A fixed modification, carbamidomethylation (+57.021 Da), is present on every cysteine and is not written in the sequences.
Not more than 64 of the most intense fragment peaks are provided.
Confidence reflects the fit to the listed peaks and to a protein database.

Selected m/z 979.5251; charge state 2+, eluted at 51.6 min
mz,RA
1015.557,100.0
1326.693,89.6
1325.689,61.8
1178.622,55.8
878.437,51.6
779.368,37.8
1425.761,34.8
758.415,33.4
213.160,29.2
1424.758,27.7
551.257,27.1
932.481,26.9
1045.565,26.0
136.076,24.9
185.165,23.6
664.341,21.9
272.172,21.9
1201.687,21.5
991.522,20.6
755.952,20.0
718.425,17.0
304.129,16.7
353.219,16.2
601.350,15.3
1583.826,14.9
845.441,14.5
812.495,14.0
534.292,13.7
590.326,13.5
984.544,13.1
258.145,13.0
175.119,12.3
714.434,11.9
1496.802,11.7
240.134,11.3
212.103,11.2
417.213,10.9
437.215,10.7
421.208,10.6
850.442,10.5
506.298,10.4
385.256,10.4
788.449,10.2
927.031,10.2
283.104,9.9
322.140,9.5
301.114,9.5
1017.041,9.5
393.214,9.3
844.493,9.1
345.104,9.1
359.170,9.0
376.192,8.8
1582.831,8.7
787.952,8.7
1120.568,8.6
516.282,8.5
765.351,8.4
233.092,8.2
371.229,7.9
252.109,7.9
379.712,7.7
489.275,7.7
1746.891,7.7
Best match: VLYSAVFYPAEYGIIPR 99%
Precursor error: +0.4 ppm; Intensity explained: 51%; From protein: Inorganic pyrophosphatase (ppa, O26363); Protein positions: 45-61; Organism: Methanothermobacter thermautotrophicus; Residues whose order the peaks leave open: V1-L2, S4-A5, P9-E11, Y12-I14
Peak identities:
m/z 136.076: immonium Y
m/z 175.119: y1+
m/z 185.165: a2+
m/z 213.160: b2+
m/z 240.134: internal-SAV-H2O
m/z 258.145: internal-SAV
m/z 272.172: y2+
m/z 304.129: internal-YSA-H2O
m/z 322.140: internal-YSA
m/z 385.256: y3+
m/z 421.208: internal-YSAV
m/z 506.298: a5+
m/z 516.282: b5-H2O+
m/z 534.292: b5+
m/z 718.425: y6+
m/z 1015.557: y9+
m/z 1178.622: y10+
m/z 1325.689: y11+
m/z 1326.693: y11+ iso1
m/z 1424.758: y12+
m/z 1425.761: y12+ iso1
m/z 1582.831: y14+
m/z 1583.826: y14+ iso1

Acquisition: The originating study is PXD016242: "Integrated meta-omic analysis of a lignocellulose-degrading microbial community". Conditions of this sample: organism: SEM1b microbial consortium (Ruminiclostridium thermocellum, Coprothermobacter proteolyticus, Methanothermobacter thermautotrophicus and others); material: cells from culture; medium: spruce cellulose medium; time: 13 h. Proteins were cut into peptides with trypsin. Acquisition details: instrument Q Exactive, fragmentation HCD.